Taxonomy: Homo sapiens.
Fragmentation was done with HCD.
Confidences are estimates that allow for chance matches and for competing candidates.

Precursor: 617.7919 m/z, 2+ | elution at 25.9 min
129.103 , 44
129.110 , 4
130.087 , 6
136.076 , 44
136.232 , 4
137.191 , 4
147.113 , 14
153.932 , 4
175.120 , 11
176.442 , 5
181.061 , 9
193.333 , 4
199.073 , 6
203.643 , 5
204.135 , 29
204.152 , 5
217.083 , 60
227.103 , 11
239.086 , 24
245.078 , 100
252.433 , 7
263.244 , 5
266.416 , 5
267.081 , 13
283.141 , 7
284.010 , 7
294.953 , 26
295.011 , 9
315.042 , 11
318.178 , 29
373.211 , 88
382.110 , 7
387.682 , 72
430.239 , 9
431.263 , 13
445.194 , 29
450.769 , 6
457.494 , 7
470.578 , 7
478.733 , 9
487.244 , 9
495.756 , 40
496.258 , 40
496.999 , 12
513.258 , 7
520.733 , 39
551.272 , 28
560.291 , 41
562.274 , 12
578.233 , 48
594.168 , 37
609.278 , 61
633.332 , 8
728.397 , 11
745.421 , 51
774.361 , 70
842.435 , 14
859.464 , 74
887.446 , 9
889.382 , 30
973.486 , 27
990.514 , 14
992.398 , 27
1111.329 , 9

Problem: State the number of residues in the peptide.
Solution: 11 residues.

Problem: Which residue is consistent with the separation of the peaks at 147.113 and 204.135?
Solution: The two peaks differ by 57.022; this matches glycine (G), residue mass 57.021.

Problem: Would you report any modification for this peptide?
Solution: No reportable modification.

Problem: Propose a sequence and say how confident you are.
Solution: DEMNGKELNGK
Conf.: near certain, 99%

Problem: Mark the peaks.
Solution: y1 (147.11) | y2 (204.14) | y3 (318.18) | y4 (431.26) | y7 (745.42) | y7 2+ (373.21) | y8 (859.46) | y8 2+ (430.24) | y9 (990.51) | y9 2+ (495.76) | b2 (245.08) | y1-H2O (129.10) | y1-NH3 (130.09) | y7-NH3 (728.40) | y8-NH3 (842.44) | y9-NH3 (973.49) | y9-NH3 2+ (487.24) | y10-H2O 2+ (551.27) | a2 (217.08) | parent-NH3 2+ (609.28) | y9 2+ 13C (496.26)

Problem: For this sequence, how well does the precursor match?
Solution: The m/z calculates to 617.7903, so the error is +2.7 ppm.